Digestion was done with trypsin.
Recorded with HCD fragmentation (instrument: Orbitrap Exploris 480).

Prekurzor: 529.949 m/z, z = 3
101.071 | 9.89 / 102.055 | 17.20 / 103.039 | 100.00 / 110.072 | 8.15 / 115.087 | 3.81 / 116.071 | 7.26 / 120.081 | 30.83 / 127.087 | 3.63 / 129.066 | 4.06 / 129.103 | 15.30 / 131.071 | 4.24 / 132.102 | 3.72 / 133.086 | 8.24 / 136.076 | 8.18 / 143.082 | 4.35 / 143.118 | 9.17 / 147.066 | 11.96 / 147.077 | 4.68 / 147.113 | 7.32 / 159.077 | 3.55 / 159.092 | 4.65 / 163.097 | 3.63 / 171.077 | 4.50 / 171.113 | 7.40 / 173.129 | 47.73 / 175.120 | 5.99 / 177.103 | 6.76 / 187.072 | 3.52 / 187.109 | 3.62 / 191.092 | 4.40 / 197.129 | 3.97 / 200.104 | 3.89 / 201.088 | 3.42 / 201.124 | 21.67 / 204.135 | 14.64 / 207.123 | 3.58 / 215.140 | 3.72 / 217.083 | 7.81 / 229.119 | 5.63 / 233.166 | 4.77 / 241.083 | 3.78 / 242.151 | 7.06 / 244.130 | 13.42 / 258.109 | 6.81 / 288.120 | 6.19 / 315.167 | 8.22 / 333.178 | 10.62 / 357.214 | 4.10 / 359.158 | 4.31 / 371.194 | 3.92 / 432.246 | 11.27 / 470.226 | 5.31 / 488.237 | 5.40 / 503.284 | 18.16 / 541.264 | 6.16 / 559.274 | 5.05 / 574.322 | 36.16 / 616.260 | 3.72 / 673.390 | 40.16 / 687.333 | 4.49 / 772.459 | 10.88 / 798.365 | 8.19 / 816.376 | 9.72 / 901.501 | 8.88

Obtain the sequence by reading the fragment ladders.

Precursor neutral mass is 1586.825 Da (m/z 529.949, charge state 3+).

y ions: C-terminus first, starting mass water plus a proton (19.018):
y1 147.113: +128.095 = K
y2 204.135: +57.022 = G
y3 333.178: +129.043 = E
y4 432.246: +99.068 = V
y5 503.284: +71.038 = A
y6 574.322: +71.038 = A
y7 673.390: +99.068 = V
y8 772.459: +99.069 = V
y9 901.501: +129.042 = possibly E
From the end of the y ladder to the whole peptide (MH+): 686.33 = a stretch that the mass alone does not identify

b fragments, read from the N-terminus, starting with one proton (1.007):
b2 201.124: +200.117 = possibly L/I + S, or T + V
b(n) 488.237: +287.113 = possibly T + W
b(n) 559.274: +71.037 = A
b(n) 687.333: +128.059 = Q
b(n) 816.376: +129.043 = possibly E

The steps fix (200.117 Da)(287.113 Da)AQ(129.043 Da)VVAAVEGK, where a mass stands for residues that they leave open.

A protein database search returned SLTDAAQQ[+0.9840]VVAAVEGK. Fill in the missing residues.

200.117 = SL (calculated 200.116)
287.113 = TDA (calculated 287.112)
129.043 = Q[+0.9840] (calculated 129.043)
Total: 1586.815 Da calculated, 1586.825 Da from the precursor.

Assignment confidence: almost certain, 98%
Assigned peaks:
- y1, 147.11
- y2, 204.14
- y3, 333.18
- y4, 432.25
- y5, 503.28
- y6, 574.32
- y7, 673.39
- y8, 772.46
- y9, 901.50
- b2, 201.12
- b5, 488.24
- b6, 559.27
- b7, 687.33
- b8, 816.38
- y1-H2O, 129.10
- y2-NH3, 187.11
- y3-H2O, 315.17
- b5-H2O, 470.23
- b6-H2O, 541.26
- b8-H2O, 798.37
- a2, 173.13
- int. AA-CO, 115.09
- int. AA, 143.08
- int. VA-CO, 143.12
- int. DA-CO, 159.08
- int. VA, 171.11
- int. DA, 187.07
- int. LT-H2O, 197.13
- int. AQ, 200.10
- int. LT, 215.14
- int. TD, 217.08
- int. Q[+0.9840]V, 229.12
- int. VAA, 242.15
- int. QQ[+0.9840], 258.11
- int. TDA, 288.12
- int. TDAA, 359.16
- int. AAVE, 371.19
- imm. Q, 101.07
- imm. E, 102.06